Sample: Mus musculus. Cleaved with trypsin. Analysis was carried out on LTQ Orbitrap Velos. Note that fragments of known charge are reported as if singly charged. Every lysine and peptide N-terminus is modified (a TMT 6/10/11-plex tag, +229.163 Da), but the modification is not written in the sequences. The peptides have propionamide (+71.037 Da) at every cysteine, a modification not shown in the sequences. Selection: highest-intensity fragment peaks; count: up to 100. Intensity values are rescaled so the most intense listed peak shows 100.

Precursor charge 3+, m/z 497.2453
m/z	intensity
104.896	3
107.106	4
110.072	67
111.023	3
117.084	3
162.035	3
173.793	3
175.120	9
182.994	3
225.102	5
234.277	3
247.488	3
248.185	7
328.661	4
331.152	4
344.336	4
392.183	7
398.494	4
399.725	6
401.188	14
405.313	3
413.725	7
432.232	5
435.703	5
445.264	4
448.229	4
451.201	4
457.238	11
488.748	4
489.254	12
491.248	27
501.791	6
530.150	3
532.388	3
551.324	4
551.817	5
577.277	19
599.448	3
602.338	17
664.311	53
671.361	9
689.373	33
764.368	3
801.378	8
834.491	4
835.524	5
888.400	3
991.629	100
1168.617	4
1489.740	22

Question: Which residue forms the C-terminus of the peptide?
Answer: That is arginine (R).

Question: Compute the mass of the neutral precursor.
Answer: 1488.714 Da, i.e. (m/z − 1.00728) × 3.

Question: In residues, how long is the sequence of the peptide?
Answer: Peptide length = 11 residues.

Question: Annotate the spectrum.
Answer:
ion	m/z
imm. H	110.07
y1	175.12
y6-H2O++	392.18
y6++	401.19
b2	432.23
y7-H2O++	435.70
b7-H2O++	448.23
b7++	457.24
b3	489.25
p-H2O+++	491.25
y4	577.28
b4	602.34
y5	664.31
b5-H2O	671.36
b5	689.37
y6	801.38
y7	888.40
p	1489.74

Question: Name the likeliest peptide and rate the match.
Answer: SN[Deamidated]GLSHSWSER
Certainty: near certain, 98%

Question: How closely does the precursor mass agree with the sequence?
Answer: The deviation from the calculated m/z of 497.2459 is -1.3 ppm.